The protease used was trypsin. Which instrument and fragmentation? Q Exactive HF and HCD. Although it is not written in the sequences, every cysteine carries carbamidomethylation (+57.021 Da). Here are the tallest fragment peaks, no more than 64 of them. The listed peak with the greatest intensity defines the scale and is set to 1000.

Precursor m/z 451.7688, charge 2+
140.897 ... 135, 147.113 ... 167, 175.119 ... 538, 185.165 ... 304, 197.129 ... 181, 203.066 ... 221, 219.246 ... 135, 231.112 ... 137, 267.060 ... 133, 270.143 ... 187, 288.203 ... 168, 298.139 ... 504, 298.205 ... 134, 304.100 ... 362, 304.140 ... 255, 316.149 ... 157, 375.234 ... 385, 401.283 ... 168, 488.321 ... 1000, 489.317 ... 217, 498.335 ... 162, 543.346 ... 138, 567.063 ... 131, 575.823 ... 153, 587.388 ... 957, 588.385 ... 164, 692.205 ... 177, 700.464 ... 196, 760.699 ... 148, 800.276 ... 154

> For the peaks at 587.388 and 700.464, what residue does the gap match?
Gap of 113.076 observed, consistent with residue mass 113.084 for leucine or isoleucine (L/I).

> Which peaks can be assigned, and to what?
175.12 [y(1)+ +R], 375.23 [y(3)+ +LS], 488.32 [y(4)+ +L], 587.39 [y(5)+ +V], 700.46 [y(6)+ +L], 203.07 [b(2)+ +DS], 316.15 [b(3)+ +L], 298.14 [b(3)-H2O+]

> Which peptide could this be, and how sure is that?
DSLVLLSR (prob. 0.99)

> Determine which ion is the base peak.
That peak, m/z 488.321, is y(4)+: the last 4 residues (LLSR), charge 1+.

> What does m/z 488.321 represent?
Ion: y(4)+. m/z: 488.321. Corresponds to the last 4 residues (LLSR), charge 1+.

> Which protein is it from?
Probable cytosolic iron-sulfur protein assembly protein CIAO1 (CIAO1, Q32PJ6), residues 3 to 10.

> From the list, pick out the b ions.
b2 and b3.